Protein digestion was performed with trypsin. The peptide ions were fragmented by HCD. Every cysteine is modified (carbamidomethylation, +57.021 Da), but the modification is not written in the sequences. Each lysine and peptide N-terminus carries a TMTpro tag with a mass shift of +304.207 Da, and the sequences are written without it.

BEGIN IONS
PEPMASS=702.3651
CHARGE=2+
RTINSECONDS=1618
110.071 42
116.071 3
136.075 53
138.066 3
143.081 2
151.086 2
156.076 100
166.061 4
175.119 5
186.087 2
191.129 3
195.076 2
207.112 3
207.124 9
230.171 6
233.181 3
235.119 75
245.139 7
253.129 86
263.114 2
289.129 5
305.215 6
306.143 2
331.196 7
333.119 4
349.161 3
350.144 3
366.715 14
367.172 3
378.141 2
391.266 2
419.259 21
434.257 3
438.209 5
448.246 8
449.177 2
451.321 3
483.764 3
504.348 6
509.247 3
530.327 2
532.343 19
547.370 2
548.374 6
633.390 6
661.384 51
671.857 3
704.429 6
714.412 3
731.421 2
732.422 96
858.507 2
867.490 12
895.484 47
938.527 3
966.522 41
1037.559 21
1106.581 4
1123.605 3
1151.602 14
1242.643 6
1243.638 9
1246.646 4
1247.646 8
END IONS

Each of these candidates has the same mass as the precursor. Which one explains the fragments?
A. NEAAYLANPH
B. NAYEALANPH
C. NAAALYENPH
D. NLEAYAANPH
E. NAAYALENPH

Answer D: NLEAYAANPH. Matches (b and y ions) = 8 for A, 8 for B, 6 for C, 13 for D and 6 for E.

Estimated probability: 0.99
Explained peaks: 110.071 -> immonium H, 136.075 -> immonium Y, 138.066 -> y(1)-H2O+, 143.081 -> int. AA, 156.076 -> y(1)+, 186.087 -> int. AN, 235.119 -> y(2)-H2O+, 253.129 -> y(2)+, 305.215 -> tag ion, 306.143 -> int. AYA, 349.161 -> y(3)-H2O+, 350.144 -> y(3)-NH3+, 367.172 -> y(3)+, 391.266 -> a(1)+, 419.259 -> b(1)+, 438.209 -> y(4)+, 504.348 -> a(2)+, 509.247 -> y(5)+, 532.343 -> b(2)+, 633.390 -> a(3)+, 661.384 -> b(3)+, 704.429 -> a(4)+, 714.412 -> b(4)-H2O+, 732.422 -> b(4)+, 867.490 -> a(5)+, 895.484 -> b(5)+, 938.527 -> a(6)+, 966.522 -> b(6)+, 1037.559 -> b(7)+, 1123.605 -> a(8)+, 1151.602 -> b(8)+